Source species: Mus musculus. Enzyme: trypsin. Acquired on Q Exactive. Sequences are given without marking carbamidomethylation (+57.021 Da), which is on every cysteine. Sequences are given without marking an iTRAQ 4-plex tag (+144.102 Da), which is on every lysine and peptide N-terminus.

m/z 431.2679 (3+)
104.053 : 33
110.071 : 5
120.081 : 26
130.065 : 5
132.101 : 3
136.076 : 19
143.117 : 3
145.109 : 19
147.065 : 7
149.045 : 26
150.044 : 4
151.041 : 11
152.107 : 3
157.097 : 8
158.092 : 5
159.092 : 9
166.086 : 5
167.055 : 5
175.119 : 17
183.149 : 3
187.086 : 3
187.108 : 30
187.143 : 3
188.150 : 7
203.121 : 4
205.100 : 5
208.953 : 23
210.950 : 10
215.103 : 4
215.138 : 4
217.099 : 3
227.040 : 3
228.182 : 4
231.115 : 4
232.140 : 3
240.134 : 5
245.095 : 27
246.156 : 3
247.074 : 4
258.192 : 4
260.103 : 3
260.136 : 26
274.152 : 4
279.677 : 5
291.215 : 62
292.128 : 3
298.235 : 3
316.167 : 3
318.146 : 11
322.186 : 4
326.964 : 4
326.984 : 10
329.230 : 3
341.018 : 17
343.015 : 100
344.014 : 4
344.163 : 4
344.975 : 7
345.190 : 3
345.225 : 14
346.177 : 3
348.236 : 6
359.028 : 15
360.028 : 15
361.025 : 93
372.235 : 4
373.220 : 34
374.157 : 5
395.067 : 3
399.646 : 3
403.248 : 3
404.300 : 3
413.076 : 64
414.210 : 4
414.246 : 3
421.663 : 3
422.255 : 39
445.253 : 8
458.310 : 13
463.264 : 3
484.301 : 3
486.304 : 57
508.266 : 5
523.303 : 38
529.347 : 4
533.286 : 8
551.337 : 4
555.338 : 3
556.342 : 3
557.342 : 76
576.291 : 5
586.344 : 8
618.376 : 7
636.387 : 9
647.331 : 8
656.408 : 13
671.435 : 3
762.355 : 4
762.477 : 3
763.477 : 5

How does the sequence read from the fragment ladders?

The precursor at m/z 431.2679, charge 3+, has a neutral mass of 1290.782 Da.

y series from the C-terminal end, starting value H2O + H+ (19.018):
y1 291.215: +272.197 = K(+144.10)
y2 422.255: +131.040 = M
y3 523.303: +101.048 = T
y4 636.387: +113.084 = L/I
End of the y ladder to MH+: 655.40 = residues not identified by this step

Reading the b ions from the N-terminus, with a proton (1.007) as the start:
b1 260.136: +259.129 = D with the terminal +144.10
b2 373.220: +113.084 = L/I
b3 486.304: +113.084 = L/I
b4 557.342: +71.038 = A
b5 656.408: +99.066 = V

Matched peptide: DILAVLTMK. Calculated mass: 1290.782 Da. Caveat: nothing in these steps tells L from I.

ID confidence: secure
Explained peaks: 291.215 y1, 422.255 y2, 523.303 y3, 636.387 y4, 260.136 b1, 373.220 b2, 486.304 b3, 557.342 b4, 656.408 b5, 618.376 y4-H2O, 232.140 a1, 345.225 a2, 458.310 a3, 529.347 a4, 346.177 int. LTM, 104.053 Imm-M, 145.109 tag ion